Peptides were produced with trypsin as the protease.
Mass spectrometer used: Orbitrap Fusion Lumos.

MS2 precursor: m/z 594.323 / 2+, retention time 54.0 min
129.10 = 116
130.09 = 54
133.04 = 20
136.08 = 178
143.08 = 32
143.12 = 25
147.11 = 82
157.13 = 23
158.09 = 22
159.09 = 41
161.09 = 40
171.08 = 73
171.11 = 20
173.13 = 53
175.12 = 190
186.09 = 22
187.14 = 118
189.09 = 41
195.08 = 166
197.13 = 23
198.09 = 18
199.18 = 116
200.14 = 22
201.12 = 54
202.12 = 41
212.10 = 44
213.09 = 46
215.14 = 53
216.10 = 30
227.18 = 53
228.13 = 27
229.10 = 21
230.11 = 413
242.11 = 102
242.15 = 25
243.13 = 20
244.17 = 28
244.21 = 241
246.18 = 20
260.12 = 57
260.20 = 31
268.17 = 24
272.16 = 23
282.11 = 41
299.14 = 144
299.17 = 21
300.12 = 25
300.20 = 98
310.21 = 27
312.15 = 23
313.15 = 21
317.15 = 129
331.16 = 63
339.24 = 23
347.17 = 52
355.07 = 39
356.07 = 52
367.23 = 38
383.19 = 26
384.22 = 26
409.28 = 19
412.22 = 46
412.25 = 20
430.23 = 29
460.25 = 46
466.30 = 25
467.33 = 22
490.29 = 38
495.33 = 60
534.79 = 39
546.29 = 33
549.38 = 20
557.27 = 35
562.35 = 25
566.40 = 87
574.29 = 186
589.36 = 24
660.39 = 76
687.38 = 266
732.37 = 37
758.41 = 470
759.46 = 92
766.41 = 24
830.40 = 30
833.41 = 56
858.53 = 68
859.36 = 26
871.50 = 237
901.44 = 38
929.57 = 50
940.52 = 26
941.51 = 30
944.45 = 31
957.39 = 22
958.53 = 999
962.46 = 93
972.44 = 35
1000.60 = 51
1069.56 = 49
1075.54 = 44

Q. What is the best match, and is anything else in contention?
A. TQSLAINLGDR, probability 0.99

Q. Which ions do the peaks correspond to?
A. 175.12 [y1]; 347.17 [y3]; 460.25 [y4]; 574.29 [y5]; 687.38 [y6]; 758.41 [y7]; 871.50 [y8]; 958.53 [y9]; 230.11 [b2]; 317.15 [b3]; 430.23 [b4]; 158.09 [y1-NH3]; 557.27 [y5-NH3]; 940.52 [y9-H2O]; 941.51 [y9-NH3]; 1069.56 [y10-NH3]; 534.79 [y10-H2O++]; 212.10 [b2-H2O]; 213.09 [b2-NH3]; 299.14 [b3-H2O]; 300.12 [b3-NH3]; 412.22 [b4-H2O]; 202.12 [a2]; 143.12 [internal LG-CO]; 171.11 [internal LG]; 173.13 [internal SL-CO]; 198.09 [internal QS-H2O]; 200.14 [internal IN-CO]; 201.12 [internal SL]; 216.10 [internal QS]; 228.13 [internal IN]; 299.17 [internal AIN]; 412.25 [internal LAIN]
Probably mixed in: STAAVVAVTEIK [z=2] - 147.11 [y1]; 189.09 [b2]; 260.12 [b3]; 260.20 [y2]; 331.16 [b4]; 490.29 [y4]; 589.36 [y5]; 660.39 [y6]; 759.46 [y7]; 858.53 [y8]; 929.57 [y9]; 1000.60 [y10]